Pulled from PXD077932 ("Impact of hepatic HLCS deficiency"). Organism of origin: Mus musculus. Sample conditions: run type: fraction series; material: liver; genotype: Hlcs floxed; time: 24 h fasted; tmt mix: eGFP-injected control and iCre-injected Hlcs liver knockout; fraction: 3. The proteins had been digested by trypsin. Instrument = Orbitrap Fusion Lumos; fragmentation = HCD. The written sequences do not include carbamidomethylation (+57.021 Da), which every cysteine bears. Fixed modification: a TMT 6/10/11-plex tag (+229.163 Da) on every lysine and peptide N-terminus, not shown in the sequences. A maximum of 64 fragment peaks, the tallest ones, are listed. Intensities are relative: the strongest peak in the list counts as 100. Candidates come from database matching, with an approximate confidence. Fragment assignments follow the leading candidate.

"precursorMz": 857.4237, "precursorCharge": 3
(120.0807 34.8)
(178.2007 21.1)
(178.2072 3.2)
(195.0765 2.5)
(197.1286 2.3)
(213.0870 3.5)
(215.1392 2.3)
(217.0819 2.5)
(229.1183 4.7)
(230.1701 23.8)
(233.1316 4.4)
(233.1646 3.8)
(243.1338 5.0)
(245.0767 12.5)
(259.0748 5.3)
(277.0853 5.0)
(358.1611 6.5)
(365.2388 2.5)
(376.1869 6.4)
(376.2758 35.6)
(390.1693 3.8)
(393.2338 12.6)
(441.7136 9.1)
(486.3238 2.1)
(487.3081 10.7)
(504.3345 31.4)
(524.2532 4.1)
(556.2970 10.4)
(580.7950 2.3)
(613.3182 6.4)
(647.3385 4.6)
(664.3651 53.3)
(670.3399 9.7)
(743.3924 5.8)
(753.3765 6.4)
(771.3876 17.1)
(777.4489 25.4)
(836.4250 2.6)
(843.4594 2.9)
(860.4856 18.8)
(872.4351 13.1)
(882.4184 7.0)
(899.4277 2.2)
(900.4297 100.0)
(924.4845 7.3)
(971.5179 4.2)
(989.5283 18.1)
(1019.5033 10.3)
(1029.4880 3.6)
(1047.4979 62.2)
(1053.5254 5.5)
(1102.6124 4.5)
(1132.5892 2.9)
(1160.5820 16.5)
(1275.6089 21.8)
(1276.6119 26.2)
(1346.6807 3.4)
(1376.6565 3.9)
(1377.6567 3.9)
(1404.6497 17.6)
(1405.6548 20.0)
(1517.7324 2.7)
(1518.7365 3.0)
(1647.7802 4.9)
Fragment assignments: 376.28: y1, 504.33: y2, 664.37: y3, 777.45: y4, 924.48: y5, 1053.53: y6, 393.23: b1, 556.30: b2, 613.32: b3, 670.34: b4, 771.39: b5, 900.43: b6, 1047.50: b7, 1160.58: b8, 1275.61: b9, 1404.65: b10, 1517.73: b11, 486.32: y2-18, 487.31: y2-17, 647.34: y3-17, 860.49: y5-64, 989.53: y6-64, 1102.61: y7-64, 1346.68: y9-64, 753.38: b5-18, 882.42: b6-18, 1029.49: b7-18, 365.24: a1, 743.39: a5, 872.44: a6, 1019.50: a7, 1132.59: a8, 1376.66: a10, 215.14: internal EL-28, 217.08: internal DE-28, 229.12: internal ID, 243.13: internal EL, 245.08: internal DE, 259.07: internal EM[+15.9949]-18, 277.09: internal EM[+15.9949], 358.16: internal IDE, 376.19: internal FID, 390.17: internal LEM[+15.9949], 120.08: imm(F), 230.17: tag ion, 1276.61: b9 13C, 1377.66: a10 13C, 1405.65: b10 13C, 1518.74: b11 13C
Call: YYGGTEFIDELEM[+15.9949]LCQK
Estimated confidence: 0.99
Molecular formula: C109[13C]8H178N22[15N]2O36S2 | Calculated mass: 2569.2486 Da | Matched intensity: 91% | Bonds covered: 16 of 16 | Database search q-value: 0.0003 | Source protein: Serine hydroxymethyltransferase, cytosolic (Shmt1, P50431) | Location: 76-92 | Taxon: Mus musculus